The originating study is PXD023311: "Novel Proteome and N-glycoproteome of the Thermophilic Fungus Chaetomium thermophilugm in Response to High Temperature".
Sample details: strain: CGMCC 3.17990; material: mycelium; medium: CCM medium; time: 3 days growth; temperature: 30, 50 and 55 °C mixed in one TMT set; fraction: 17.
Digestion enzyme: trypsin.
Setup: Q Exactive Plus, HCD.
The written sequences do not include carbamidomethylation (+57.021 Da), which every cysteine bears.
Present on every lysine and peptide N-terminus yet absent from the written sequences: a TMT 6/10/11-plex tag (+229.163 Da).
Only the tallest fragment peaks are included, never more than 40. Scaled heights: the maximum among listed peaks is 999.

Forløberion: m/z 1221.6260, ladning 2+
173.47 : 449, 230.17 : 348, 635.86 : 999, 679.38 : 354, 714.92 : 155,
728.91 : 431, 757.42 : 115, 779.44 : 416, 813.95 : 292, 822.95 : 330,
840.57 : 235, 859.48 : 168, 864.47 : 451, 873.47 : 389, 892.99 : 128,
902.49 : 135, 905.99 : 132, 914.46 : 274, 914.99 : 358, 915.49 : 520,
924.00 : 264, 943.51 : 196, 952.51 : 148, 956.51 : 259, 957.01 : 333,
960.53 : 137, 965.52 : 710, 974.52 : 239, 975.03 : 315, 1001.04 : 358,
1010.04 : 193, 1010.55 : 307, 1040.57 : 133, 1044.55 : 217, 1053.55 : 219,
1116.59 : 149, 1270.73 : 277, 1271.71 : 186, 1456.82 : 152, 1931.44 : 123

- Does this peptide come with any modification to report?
  The answer is no.

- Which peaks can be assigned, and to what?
  whole tag = 230.17, b10++ = 779.44, b11-H2O++ = 813.95, b11++ = 822.95, b4 = 840.57, b12-H2O++ = 864.47, b12++ = 873.47, b13-H2O++ = 914.99, b13-H2O++ isotope = 915.49, b13++ = 924.00, b14-H2O++ = 965.52, b14++ = 974.52, b14++ isotope = 975.03, b15-H2O++ = 1001.04, b15++ = 1010.04, b15++ isotope = 1010.55, b16-H2O++ = 1044.55, b16++ = 1053.55, b18-H2O++ = 1116.59, b7 = 1270.73, b9 = 1456.82

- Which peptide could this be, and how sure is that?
  GPVKWEDSVTSTTTASSGSS [high]

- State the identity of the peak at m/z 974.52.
  m/z 974.52 is b14++: the first 14 residues (GPVKWEDSVTSTTT), charge 2+.

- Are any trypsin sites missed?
  1 left uncut: after K4.